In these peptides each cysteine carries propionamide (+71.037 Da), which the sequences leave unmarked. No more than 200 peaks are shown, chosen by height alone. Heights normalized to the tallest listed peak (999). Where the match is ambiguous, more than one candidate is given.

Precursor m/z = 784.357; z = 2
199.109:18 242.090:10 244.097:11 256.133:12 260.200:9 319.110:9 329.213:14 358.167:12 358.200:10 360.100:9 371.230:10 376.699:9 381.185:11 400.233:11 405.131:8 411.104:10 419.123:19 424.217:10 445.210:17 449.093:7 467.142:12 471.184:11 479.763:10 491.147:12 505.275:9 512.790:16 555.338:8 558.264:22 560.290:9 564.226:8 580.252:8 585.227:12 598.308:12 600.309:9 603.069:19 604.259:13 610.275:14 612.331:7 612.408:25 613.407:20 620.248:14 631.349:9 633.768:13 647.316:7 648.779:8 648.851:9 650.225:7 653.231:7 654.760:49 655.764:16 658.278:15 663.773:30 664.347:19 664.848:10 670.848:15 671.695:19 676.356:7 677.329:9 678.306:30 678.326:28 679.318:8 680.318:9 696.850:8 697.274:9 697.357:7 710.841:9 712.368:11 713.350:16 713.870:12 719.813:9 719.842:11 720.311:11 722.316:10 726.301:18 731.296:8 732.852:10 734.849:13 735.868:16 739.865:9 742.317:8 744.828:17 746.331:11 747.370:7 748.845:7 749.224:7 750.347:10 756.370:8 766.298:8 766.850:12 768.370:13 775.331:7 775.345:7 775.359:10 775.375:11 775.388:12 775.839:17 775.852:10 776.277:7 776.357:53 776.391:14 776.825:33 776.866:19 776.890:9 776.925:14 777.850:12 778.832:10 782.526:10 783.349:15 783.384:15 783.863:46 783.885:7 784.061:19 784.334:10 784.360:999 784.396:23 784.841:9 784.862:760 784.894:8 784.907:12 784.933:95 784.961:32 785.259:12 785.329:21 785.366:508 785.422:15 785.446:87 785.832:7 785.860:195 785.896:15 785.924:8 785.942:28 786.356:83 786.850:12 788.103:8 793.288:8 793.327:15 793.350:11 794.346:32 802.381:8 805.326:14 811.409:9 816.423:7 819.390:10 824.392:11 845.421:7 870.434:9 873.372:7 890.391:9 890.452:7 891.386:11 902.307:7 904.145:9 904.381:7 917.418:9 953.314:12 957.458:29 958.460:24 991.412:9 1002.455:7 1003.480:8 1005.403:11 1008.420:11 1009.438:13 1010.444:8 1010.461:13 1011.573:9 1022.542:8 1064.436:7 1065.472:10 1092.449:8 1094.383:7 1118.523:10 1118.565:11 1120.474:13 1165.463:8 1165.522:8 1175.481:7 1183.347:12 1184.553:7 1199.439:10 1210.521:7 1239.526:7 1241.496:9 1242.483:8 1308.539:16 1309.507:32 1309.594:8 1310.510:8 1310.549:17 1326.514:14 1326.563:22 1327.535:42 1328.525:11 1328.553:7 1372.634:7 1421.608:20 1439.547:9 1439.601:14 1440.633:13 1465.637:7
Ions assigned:
y2 +LK: 260.200
y5 +CED: 678.306
y6 +D: 793.350
y8 +SQ: 1008.420
y10++ +GC: 620.248
y11 +S: 1326.514
y11++: 663.773
y12 +L: 1439.601
y12++: 720.311
b3 +KLS: 329.213
b5 +GC: 560.290
b6 +S: 647.316
b7 +Q: 775.375
b8 +D: 890.391
b9 +C: 1064.436
b11 +ED: 1308.539
b11++: 654.760
b12 +L: 1421.608
y3-NH3: 358.200
y6-H2O: 775.331
y7-NH3: 904.381
y8-NH3: 991.412
y9-NH3: 1165.463
y11-NH3: 1309.507
b8-NH3: 873.372
b10-H2O: 1175.481
precursor-H2O++: 775.359
precursor-NH3++: 775.839
precursor++: 784.360
int. DCE: 419.123
precursor++ 13C: 784.862
y11-NH3 13C: 1310.510
Putative peptide: KLSGCSQDCEDLK (99%)
PTMs: only the fixed ones
Elemental formula: C62H106N18O25S2
Matched intensity: 42%
Bond coverage: 10 of 12
Measured neutral mass: 1566.699 Da
Residues the ladder does not order: G4-C5, E10-D11

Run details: Taxonomy: Homo sapiens. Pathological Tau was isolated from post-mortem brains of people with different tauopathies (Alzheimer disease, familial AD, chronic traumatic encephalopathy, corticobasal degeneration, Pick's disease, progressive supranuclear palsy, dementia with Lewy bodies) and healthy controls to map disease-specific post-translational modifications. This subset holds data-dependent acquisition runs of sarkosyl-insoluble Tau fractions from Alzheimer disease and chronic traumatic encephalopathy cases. Sample conditions: material: cerebral cortex; clinical group: chronic traumatic encephalopathy; extract: sarkosyl-insoluble fraction. Digestion enzyme: trypsin. Instrument | timsTOF Pro.